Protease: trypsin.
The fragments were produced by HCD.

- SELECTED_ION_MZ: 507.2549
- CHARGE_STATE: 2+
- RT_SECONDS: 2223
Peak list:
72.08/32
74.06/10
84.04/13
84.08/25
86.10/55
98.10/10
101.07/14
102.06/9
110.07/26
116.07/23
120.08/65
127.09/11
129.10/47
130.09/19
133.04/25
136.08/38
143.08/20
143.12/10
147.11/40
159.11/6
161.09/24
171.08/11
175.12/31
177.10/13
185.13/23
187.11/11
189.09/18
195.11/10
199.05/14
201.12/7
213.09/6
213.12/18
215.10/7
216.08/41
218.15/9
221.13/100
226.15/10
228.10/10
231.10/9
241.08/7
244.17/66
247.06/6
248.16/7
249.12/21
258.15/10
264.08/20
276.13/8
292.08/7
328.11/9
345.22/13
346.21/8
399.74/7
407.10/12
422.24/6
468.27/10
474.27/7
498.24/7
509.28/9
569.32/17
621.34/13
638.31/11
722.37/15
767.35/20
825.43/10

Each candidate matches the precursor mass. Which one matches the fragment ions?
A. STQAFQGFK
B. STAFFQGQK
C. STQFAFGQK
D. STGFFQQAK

D, that is, STGFFQQAK. The b and y ions that match come to 3 for A, 3 for B, 3 for C and 7 for D.

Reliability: 0.99
Annotated peaks:
m/z 120.08: Imm-F
m/z 129.10: y1-H2O
m/z 147.11: y1
m/z 84.08: Imm-K-NH3
m/z 161.09: a2
m/z 130.09: y1-NH3
m/z 189.09: b2
m/z 101.07: Imm-Q
m/z 84.04: Imm-Q-NH3
m/z 621.34: y5
m/z 171.08: b2-H2O
m/z 825.43: y7
m/z 74.06: Imm-T
m/z 228.10: b3-H2O
m/z 218.15: y2
m/z 346.21: y3
m/z 201.12: y2-NH3
m/z 498.24: p-H2O++
m/z 474.27: y4